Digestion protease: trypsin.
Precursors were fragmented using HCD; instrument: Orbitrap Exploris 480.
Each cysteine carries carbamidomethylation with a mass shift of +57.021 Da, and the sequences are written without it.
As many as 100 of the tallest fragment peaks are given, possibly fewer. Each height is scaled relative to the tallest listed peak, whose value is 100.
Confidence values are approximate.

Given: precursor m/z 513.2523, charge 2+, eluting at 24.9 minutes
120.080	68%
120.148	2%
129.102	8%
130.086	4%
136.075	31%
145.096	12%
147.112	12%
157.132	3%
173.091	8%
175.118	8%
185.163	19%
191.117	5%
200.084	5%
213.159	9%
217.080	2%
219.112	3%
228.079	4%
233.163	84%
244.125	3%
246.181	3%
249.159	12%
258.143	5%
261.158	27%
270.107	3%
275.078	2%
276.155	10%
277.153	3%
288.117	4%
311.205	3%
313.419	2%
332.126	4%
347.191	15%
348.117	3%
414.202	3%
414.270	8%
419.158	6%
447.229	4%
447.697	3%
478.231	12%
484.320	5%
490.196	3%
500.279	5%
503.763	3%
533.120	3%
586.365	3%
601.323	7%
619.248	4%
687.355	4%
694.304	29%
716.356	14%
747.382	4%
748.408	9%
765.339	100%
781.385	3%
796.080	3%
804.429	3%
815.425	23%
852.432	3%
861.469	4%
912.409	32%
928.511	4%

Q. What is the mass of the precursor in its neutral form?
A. 1024.490 Da, which is the difference m/z − 1.00728 multiplied by 2.

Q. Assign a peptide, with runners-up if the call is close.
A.
#1 LFASEMAEK 99%

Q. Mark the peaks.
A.
- 120.080: imm(F)
- 129.102: y1-H2O
- 130.086: y1-NH3
- 147.112: y1
- 191.117: int(FA-CO)
- 217.080: int(SE)
- 219.112: int(FA)
- 233.163: a2
- 258.143: y2-H2O
- 261.158: b2
- 270.107: int(ASE-H2O)
- 276.155: y2
- 288.117: int(ASE)
- 332.126: int(EMA)
- 347.191: y3
- 419.158: int(ASEM)
- 478.231: y4
- 694.304: y6
- 765.339: y7
- 912.409: y8

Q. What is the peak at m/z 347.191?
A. m/z 347.191 corresponds to y3, i.e. the last 3 residues (AEK), charge 1+.

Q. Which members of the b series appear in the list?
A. b2.

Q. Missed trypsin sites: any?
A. Zero missed sites.